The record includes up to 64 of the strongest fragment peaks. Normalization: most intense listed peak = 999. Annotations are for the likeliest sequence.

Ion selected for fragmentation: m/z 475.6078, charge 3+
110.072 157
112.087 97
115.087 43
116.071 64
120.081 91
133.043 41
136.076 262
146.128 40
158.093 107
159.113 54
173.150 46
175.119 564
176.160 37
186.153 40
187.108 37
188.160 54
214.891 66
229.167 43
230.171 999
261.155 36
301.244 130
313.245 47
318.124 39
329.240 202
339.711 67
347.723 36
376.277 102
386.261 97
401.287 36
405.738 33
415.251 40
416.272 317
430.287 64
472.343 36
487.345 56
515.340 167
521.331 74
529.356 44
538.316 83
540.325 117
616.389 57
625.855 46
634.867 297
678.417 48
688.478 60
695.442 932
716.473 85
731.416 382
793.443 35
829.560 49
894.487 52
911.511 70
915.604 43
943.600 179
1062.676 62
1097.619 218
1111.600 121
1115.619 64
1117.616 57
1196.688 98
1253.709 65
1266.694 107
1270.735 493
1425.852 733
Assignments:
whole tag 230.171
y1 175.119
b4 943.600
y1-NH3 158.093
immonium R-NH3 112.087
immonium F 120.081
b2 716.473
a2 688.478
b3 829.560
b6²⁺ 625.855
a4 915.604
immonium C(cam) 133.043
y2-NH3 318.124
Sequence: [TMT6plex]-K[TMT6plex]EINFC[Carbamidomethyl]R (good)
Modifications: a TMT 6/10/11-plex tag on the N-terminus, a TMT 6/10/11-plex tag on K1 and carbamidomethylation on C6; Formula: C57[13C]8H107N15[15N]2O16S; Precursor mass error: +0.3 ppm; Bond coverage: 4 of 6; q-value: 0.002; Source protein: Cytosolic Fe-S cluster assembly factor NUBP1 (NUBP1, P53384); Taxon: Homo sapiens; Precursor neutral mass: 1423.802 Da

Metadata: The material is from Homo sapiens. The protease used was trypsin. Instrument of acquisition: Q Exactive HF-X. Peaks come from MaxQuant's processed lists, in which most multiply charged fragments are given as 1+.